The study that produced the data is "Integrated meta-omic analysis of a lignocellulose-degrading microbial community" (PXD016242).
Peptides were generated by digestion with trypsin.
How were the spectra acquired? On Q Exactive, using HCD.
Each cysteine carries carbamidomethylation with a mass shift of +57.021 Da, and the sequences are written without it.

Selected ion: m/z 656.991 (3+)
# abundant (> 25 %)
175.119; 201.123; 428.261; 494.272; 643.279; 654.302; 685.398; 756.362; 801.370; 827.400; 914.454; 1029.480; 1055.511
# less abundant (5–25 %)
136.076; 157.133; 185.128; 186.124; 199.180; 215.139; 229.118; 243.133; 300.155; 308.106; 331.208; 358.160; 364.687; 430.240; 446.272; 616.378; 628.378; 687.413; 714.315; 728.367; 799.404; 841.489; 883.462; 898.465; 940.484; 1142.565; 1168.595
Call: GDDRAQLALDIFCYGVR
Probability correct: 99%
Mods: only the fixed ones | Molecular formula: C85H133N25O27S | Share of listed intensity explained: 76% | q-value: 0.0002 | Source protein: Acetate kinase (ackA, O52594) | Location: 294-310 | Observed mass: 1967.951 Da | Residues the ladder does not order: G1-Q6, G15-V16
Peak labels: 801.370 (y6), 1055.511 (b10), 654.302 (y5), 827.400 (b8), 1029.480 (y8), 494.272 (y4), 756.362 (b7), 643.279 (b6), 914.454 (y7), 175.119 (y1), 201.123 (int(LD-CO)), 136.076 (immonium Y), 229.118 (int(LD)), 331.208 (y3), 1142.565 (y9), 728.367 (a7), 185.128 (int(LA)), 157.133 (int(LA-CO)), 300.155 (int(ALD)), 799.404 (a8), 940.484 (b9), 308.106 (int(FC)), 1168.595 (b11)